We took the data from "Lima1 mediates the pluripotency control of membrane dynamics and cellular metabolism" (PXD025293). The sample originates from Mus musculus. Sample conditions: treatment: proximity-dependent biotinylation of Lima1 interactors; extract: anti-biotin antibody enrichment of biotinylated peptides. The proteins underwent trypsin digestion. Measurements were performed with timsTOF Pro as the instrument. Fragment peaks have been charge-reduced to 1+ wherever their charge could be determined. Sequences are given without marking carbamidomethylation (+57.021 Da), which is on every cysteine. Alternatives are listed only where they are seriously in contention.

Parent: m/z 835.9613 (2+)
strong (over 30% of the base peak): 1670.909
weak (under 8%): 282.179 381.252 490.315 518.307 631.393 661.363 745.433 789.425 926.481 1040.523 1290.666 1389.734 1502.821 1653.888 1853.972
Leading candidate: PAIVHINHQPFLER
Assignment confidence: 0.99
Mods: none; Formula: C77H119N23O19; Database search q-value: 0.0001; Measured neutral mass: 1669.908 Da; Specificity: one end was not made by the enzyme; Residues the ladder does not order: P1-A2, P10-R14
Fragment annotation:
1670.909	p
1290.666	y10
661.363	y5
518.307	b5
631.393	b6
1389.734	y11
1040.523	y8
490.315	a5
789.425	y6
1502.821	y12
926.481	y7
381.252	b4
282.179	b3
745.433	b7